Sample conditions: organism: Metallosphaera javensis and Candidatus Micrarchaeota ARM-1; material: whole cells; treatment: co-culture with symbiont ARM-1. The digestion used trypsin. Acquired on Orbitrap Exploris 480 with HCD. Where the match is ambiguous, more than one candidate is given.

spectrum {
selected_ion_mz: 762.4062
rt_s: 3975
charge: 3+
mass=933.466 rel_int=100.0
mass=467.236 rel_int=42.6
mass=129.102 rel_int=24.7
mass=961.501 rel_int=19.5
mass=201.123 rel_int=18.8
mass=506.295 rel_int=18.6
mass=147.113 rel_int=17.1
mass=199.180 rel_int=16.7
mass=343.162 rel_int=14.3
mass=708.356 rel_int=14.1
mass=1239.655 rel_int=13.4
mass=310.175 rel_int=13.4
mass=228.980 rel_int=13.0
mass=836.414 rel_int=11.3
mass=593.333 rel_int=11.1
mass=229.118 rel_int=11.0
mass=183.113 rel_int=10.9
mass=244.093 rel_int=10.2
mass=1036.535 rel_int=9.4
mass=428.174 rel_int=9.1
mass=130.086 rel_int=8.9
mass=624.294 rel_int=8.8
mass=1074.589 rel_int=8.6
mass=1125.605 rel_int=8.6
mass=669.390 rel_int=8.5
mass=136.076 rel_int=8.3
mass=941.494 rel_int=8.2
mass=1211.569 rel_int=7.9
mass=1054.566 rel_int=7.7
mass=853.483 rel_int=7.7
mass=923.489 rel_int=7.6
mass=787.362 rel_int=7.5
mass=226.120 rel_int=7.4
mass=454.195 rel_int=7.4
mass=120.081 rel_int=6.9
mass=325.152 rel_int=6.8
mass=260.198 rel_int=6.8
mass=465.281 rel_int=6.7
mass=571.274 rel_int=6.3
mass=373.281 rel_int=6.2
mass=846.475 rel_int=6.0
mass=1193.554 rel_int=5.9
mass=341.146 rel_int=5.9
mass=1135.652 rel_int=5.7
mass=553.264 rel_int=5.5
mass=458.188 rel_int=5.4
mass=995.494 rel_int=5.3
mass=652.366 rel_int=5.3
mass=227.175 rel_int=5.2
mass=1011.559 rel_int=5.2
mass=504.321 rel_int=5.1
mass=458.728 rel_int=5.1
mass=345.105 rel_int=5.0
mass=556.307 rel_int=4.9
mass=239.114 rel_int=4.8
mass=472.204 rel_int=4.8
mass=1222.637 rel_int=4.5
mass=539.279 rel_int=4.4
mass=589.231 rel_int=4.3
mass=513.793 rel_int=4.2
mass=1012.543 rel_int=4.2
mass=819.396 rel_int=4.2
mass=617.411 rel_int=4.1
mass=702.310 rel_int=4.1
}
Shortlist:
1. EVNEVLKELANIPQDSPVYK: 0.99
PTMs: none; Elemental formula: C102H165N25O34; Monoisotopic mass: 2284.1951 Da; Precursor mass error: +0.7 ppm; Matched intensity: 64%; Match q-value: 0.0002; Stretches of unproven order: E1-V2, L6-E8, P17-V18
Peak identities: y1-H2O at 129.10, y1-NH3 at 130.09, imm. Y at 136.08, y1 at 147.11, a2 at 201.12, int(PQ) at 226.12, b2 at 229.12, int(NE) at 244.09, y2 at 310.18, b3-H2O at 325.15, int(PQD) at 341.15, b3 at 343.16, b4-H2O at 454.20, y8-NH3^2 at 458.73, y8^2 at 467.24, b4 at 472.20, y4 at 506.30, b5-H2O at 553.26, b5 at 571.27, y5 at 593.33, y6 at 708.36, y7-NH3 at 819.40, y7 at 836.41, b8-H2O at 923.49, y8 at 933.47, b8 at 941.49, b9 at 1054.57, b10 at 1125.61, b11-NH3 at 1222.64, b11 at 1239.66